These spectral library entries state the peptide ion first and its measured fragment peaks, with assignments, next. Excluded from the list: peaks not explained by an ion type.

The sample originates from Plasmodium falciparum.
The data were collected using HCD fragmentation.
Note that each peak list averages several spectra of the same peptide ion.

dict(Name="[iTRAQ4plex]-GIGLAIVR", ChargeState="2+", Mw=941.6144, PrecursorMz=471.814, mz=[145.108,158.092,175.119,202.131,344.242,372.237,387.273,457.327,458.310,485.322,556.360,571.395,628.416,669.444,741.501], h=[39,22,36,16,10,24,11,24,30,41,100,16,93,30,41], annotation=["tag ion","y1-NH3","y1","b1","a3","b3","y3","a4","y4","b4","b5","y5","y6","b6","y7"])
Probability: 0.99

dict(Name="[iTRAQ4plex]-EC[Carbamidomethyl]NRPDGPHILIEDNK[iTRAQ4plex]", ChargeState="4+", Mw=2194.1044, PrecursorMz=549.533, mz=[110.071,145.109,291.214,388.231,405.258,458.706,487.217,520.284,535.743,604.273,631.316,632.310,649.327,660.815,762.411,875.495,916.406], h=[5,4,15,8,24,16,23,13,27,100,9,3,25,7,13,4,5], annotation=["imm H","tag ion","y1","y2-NH3","y2","b6++","b7++","y3","b8++","b9++","y4-H2O","y4-H2O 13C","y4","b10++","y5","y6","b6"])
Probability: 0.99